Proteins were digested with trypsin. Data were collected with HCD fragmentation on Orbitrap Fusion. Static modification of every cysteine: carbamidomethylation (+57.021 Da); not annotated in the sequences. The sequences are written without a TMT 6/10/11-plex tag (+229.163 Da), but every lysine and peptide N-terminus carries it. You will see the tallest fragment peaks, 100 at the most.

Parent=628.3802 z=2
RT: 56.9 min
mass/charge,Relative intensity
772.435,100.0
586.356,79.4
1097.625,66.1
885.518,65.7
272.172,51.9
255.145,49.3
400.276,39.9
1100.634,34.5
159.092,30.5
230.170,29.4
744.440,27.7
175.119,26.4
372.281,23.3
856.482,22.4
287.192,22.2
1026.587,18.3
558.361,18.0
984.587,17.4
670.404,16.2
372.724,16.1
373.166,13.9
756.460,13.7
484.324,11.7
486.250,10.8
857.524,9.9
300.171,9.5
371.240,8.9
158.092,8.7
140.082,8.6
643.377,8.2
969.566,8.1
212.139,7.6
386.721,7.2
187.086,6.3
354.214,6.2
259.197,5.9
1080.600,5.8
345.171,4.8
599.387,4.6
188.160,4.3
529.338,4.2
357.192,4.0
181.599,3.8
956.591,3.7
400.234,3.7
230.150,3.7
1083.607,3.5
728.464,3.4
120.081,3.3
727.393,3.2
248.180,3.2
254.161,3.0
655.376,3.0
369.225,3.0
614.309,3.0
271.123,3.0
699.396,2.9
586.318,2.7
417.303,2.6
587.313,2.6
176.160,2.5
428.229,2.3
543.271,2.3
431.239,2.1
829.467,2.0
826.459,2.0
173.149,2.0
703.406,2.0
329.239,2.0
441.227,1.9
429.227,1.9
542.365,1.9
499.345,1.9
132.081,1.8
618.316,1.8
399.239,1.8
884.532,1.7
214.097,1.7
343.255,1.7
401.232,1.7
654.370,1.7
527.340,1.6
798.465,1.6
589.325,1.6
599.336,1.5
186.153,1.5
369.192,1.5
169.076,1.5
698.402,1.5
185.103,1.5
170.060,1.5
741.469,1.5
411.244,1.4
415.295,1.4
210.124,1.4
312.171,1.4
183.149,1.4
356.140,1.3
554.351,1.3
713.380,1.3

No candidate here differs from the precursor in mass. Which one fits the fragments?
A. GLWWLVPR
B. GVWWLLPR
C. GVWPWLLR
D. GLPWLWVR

A - GLWWLVPR. The b and y ion matches total 13 for A, 5 for B, 3 for C and 5 for D.

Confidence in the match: 99%
Fragment ions:
| m/z | ion |
|---|---|
| 772.435 | b4 |
| 586.356 | b3 |
| 885.518 | b5 |
| 272.172 | y2 |
| 255.145 | y2-NH3 |
| 400.276 | b2 |
| 159.092 | imm. W |
| 230.170 | cleaved tag |
| 744.440 | a4 |
| 175.119 | y1 |
| 372.281 | a2 |
| 856.482 | y6 |
| 287.192 | b1 |
| 558.361 | a3 |
| 984.587 | b6 |
| 670.404 | y5 |
| 373.166 | int(WW) |
| 484.324 | y4 |
| 486.250 | int(LWW) |
| 857.524 | a5 |
| 300.171 | int(LW) |
| 371.240 | y3 |
| 158.092 | y1-NH3 |
| 969.566 | y7 |
| 354.214 | y3-NH3 |
| 259.197 | a1 |
| 345.171 | int(WW-CO) |
| 956.591 | a6 |
| 254.161 | y2-H2O |
| 399.239 | int(WLV) |
| 599.336 | int(LWWL) |